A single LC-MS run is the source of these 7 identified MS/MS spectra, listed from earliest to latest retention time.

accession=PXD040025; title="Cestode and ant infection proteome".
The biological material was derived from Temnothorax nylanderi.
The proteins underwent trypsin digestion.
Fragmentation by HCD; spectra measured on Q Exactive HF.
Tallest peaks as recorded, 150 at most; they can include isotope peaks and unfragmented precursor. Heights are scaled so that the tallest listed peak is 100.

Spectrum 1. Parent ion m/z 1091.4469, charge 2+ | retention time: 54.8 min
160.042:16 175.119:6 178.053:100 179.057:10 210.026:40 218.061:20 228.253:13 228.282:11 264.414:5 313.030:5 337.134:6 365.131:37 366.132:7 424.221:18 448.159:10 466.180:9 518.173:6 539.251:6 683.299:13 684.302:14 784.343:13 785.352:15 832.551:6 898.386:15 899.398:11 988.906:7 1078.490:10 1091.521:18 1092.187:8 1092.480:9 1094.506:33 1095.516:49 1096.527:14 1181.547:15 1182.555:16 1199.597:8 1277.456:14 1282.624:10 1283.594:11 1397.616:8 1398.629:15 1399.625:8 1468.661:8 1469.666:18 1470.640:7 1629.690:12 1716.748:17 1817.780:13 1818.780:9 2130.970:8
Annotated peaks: 218.061 = b2, 337.134 = a3, 365.131 = b3, 366.132 = b3 13C, 424.221 = y4, 448.159 = b4-H2O, 466.180 = b4, 539.251 = y5, 683.299 = y7, 684.302 = y7 13C, 784.343 = y8, 785.352 = y8 13C, 898.386 = y9, 1094.506 = y11, 1095.516 = y11 13C, 1096.527 = y11 13C2, 1181.547 = y12, 1182.555 = y12 13C, 1397.616 = y14, 1398.629 = y14 13C, 1399.625 = y14 13C2, 1468.661 = y15, 1469.666 = y15 13C
Best hit: C[+57.0215]GFTSC[+57.0215]ADTSPVNTGSDGGYK with an M+1 precursor
P(correct): 99%
Other candidates: none in contention
Elemental formula: C88H133N25O36S2 | Monoisotopic mass: 2179.8786 Da | Order taken from the database: C1-G2, S5-C6, D8-T9, P11-V12, G15-S16, G18-K21

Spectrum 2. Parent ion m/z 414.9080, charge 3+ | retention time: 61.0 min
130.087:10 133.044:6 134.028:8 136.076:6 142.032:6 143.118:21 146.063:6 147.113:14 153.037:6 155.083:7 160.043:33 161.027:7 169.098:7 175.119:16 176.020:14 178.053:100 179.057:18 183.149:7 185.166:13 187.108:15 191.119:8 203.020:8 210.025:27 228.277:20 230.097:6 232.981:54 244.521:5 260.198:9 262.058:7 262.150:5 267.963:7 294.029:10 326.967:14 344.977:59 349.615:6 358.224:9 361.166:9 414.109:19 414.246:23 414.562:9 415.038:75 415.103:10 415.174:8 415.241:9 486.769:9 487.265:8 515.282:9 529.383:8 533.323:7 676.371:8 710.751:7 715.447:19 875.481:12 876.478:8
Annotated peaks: 133.044 = imm. C(cam), 175.119 = y1, 185.166 = a2, 358.224 = y6++, 486.769 = y8++, 515.282 = y9++, 529.383 = y4, 715.447 = y6, 875.481 = y7, 876.478 = y7 13C
Best hit: VLGPC[+57.0215]ADILKR with an M+1 precursor
P(correct): 90%
Other candidates: none in contention
Elemental formula: C54H96N16O15S | Monoisotopic mass: 1240.6962 Da | Order taken from the database: V1-L2, A6-D7, I8-K10

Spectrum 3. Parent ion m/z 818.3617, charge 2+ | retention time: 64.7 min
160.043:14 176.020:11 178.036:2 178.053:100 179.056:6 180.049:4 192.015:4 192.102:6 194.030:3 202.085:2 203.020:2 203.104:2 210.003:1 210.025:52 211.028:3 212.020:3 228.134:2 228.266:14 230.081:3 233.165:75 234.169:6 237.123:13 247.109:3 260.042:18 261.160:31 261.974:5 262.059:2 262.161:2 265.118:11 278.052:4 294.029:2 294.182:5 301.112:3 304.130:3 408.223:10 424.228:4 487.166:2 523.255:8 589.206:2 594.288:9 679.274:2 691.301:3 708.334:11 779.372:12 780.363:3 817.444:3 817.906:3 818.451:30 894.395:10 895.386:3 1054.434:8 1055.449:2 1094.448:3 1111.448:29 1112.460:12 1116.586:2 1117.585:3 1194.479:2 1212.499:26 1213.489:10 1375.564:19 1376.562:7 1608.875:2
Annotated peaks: 233.165 = a2, 234.169 = a2 13C, 237.123 = int. YT-CO, 247.109 = int. YT-H2O, 261.160 = b2, 262.161 = b2 13C, 265.118 = int. YT, 294.182 = y2, 408.223 = y3, 424.228 = b3, 523.255 = y4, 594.288 = y5, 679.274 = y12-H2O++, 691.301 = y6-NH3, 708.334 = y6, 779.372 = y7, 894.395 = y8, 1054.434 = y9, 1111.448 = y10, 1112.460 = y10 13C, 1194.479 = y11-H2O, 1212.499 = y11, 1375.564 = y12, 1376.562 = y12 13C
Best hit: FIYTGC[+57.0215]DANAN[+0.9840]NFK
P(correct): 95%
Other candidates: none in contention
Elemental formula: C72H102N18O24S | Monoisotopic mass: 1634.7035 Da | Precursor error: +3.3 ppm | Order taken from the database: F1-I2, F13-K14

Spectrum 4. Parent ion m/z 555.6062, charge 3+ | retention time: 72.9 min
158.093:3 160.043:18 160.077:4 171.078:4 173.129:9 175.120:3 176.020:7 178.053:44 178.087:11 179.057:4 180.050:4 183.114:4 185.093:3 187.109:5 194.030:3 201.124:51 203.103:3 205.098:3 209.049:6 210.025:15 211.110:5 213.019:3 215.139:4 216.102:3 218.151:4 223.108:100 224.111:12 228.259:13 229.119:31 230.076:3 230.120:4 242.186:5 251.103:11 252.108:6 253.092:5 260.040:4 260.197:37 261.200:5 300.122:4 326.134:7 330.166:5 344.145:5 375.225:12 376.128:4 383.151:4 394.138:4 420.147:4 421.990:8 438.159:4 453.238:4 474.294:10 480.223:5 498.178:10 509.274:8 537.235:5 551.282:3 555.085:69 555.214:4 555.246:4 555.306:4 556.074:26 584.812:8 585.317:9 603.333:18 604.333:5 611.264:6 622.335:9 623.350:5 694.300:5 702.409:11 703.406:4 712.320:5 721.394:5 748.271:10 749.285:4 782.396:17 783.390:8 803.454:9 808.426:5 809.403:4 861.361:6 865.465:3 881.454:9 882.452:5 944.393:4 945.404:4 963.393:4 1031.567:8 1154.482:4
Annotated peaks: 223.108 = a2, 224.111 = a2 13C, 242.186 = y2-H2O, 251.103 = b2, 260.197 = y2, 261.200 = y2 13C, 326.134 = int. EVD-H2O, 330.166 = int. DLT, 344.145 = int. EVD, 375.225 = y3, 383.151 = int. MNH, 474.294 = y4, 480.223 = int. NHDL, 498.178 = int. MNHD, 584.812 = y10++, 585.317 = y5-H2O, 603.333 = y5, 604.333 = y5 13C, 694.300 = b12-NH3++, 702.409 = y6, 703.406 = y6 13C, 748.271 = b6, 803.454 = y7, 861.361 = b7, 944.393 = b8-H2O, 945.404 = b8-H2O 13C, 1031.567 = y9
Best hit: SYMNHDLTVEVDLK with an M+1 precursor
P(correct): 99%
Other candidates: none in contention
Elemental formula: C72H114N18O25S | Monoisotopic mass: 1662.7923 Da | Order taken from the database: S1-Y2, M3-N4, L13-K14

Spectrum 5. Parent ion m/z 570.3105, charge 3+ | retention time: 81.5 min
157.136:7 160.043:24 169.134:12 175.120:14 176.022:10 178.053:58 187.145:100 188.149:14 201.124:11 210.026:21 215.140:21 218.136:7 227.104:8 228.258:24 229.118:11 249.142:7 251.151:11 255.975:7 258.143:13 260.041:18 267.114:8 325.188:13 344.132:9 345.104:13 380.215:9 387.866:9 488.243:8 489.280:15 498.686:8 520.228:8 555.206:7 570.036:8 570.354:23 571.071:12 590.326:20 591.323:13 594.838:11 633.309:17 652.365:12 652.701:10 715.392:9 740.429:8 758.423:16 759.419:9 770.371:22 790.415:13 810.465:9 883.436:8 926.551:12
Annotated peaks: 227.104 = b2-NH3, 258.143 = y2-H2O, 520.228 = y4, 594.838 = b10++, 633.309 = y5, 652.365 = b11++, 770.371 = y6, 790.415 = y13++, 883.436 = y7
Best hit: KDLFHALIHLDEEK with an M+1 precursor
P(correct): 85%
Other candidates: something else, 15%
Elemental formula: C78H122N20O23 | Monoisotopic mass: 1706.8992 Da | Order taken from the database: D2-L7, E12-K14

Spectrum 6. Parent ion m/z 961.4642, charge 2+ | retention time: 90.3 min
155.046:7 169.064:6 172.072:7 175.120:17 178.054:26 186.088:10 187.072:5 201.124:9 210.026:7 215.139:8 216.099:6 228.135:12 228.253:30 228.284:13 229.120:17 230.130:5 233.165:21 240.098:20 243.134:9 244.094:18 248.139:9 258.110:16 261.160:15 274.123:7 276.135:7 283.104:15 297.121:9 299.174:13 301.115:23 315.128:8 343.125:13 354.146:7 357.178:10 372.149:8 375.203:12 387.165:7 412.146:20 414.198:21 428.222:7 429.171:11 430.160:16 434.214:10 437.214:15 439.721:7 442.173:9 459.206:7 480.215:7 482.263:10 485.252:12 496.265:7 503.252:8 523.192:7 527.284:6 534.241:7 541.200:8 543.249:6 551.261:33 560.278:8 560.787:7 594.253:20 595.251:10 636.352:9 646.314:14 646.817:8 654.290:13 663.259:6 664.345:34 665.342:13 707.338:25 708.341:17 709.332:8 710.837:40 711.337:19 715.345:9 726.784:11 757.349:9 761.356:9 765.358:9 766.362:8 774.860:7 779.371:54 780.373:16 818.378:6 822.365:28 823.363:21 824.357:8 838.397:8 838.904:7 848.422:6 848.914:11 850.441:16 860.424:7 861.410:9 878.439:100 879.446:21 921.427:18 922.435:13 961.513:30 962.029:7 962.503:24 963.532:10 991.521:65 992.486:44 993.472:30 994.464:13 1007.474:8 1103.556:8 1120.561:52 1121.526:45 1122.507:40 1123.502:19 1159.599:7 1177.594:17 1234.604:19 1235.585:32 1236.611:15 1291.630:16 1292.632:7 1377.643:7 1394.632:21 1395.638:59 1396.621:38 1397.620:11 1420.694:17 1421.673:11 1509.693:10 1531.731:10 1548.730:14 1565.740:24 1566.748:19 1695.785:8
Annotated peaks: 175.120 = y1, 201.124 = a2, 229.120 = b2, 357.178 = b3, 414.198 = b4, 434.214 = y3, 527.284 = b5, 594.253 = y4, 595.251 = y4 13C, 707.338 = y5, 708.341 = y5 13C, 822.365 = y6, 823.363 = y6 13C, 838.397 = y14-NH3++, 838.904 = y14-NH3++ 13C, 921.427 = y7, 922.435 = y7 13C, 992.486 = y8, 1121.526 = y9, 1234.604 = y10, 1394.632 = y11, 1395.638 = y11 13C
Best hit: VEQGLC[+57.0215]LEAVDIC[+57.0215]C[+57.0215]VR with an M+1 precursor
P(correct): 90%
Other candidates: none in contention
Elemental formula: C78H133N23O27S3 | Monoisotopic mass: 1919.8903 Da | Order taken from the database: V1-E2, C14-V15

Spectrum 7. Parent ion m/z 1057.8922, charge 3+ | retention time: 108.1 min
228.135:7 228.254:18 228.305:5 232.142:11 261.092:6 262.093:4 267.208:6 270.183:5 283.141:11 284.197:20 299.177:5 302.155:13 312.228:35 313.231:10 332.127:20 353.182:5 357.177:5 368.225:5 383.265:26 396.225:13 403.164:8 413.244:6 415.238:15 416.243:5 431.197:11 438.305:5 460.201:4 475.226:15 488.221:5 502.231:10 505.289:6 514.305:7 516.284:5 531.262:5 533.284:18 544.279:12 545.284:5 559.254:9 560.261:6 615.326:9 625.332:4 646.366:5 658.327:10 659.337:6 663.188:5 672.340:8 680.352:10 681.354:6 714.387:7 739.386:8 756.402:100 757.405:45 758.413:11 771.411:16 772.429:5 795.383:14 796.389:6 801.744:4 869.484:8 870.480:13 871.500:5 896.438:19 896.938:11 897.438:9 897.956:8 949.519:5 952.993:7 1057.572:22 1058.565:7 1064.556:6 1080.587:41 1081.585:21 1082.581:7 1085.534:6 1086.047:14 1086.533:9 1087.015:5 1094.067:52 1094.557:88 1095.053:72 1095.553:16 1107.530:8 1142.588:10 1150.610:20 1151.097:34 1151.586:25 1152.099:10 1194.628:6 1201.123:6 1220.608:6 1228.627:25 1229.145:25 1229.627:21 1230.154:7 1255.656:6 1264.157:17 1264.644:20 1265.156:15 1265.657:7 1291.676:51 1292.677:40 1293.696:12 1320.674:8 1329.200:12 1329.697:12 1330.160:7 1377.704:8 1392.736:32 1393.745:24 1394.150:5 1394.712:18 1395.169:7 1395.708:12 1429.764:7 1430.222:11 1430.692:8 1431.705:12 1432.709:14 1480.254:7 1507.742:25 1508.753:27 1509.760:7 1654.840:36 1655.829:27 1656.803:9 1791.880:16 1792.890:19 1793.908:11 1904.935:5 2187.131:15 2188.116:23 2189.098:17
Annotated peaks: 228.135 = int. NL, 232.142 = y2, 261.092 = int. ME, 270.183 = int. GVI, 283.141 = int. PAN, 284.197 = int. LVA, 302.155 = int. VAM, 312.228 = b3, 313.231 = b3 13C, 332.127 = int. AME, 357.177 = int. LNE, 383.265 = b4, 396.225 = int. IPAN, 403.164 = int. AMEA, 415.238 = int. LVAM, 416.243 = int. LVAM 13C, 431.197 = int. VAME, 475.226 = y4, 514.305 = b5, 533.284 = int. PANLH, 625.332 = b6-H2O, 680.352 = int. PANLHF, 681.354 = int. PANLHF 13C, 714.387 = b7, 739.386 = y7-NH3, 756.402 = y7, 757.405 = y7 13C, 758.413 = y7 13C2, 771.411 = b8, 869.484 = y8, 870.480 = b9, 896.438 = y16++, 896.938 = y16++ 13C, 897.438 = y16++ 13C2, 952.993 = y17++, 1080.587 = y10, 1081.585 = y10 13C, 1082.581 = y10 13C2, 1085.534 = b21-NH3++, 1094.067 = b21++, 1142.588 = b22-NH3++, 1150.610 = y21++, 1151.097 = b22++, 1194.628 = y11, 1228.627 = y23++, 1255.656 = y24-NH3++, 1264.157 = y24++, 1291.676 = y12, 1292.677 = y12 13C, 1392.736 = y13, 1393.745 = y13 13C, 1507.742 = y14, 1508.753 = y14 13C, 1509.760 = y14 13C2, 1654.840 = y15, 1791.880 = y16, 1792.890 = y16 13C, 1793.908 = y16 13C2, 1904.935 = y17, 2187.131 = b21, 2188.116 = b21 13C
Best hit: VLVAMEAGVIPANLHFDTPNPNIPALNEGR with an M+2 precursor
P(correct): 99%
Other candidates: none in contention
Elemental formula: C141H225N39O42S | Monoisotopic mass: 3168.6390 Da | Order taken from the database: V1-V3, I10-N13, P24-L26, N27-E28, G29-R30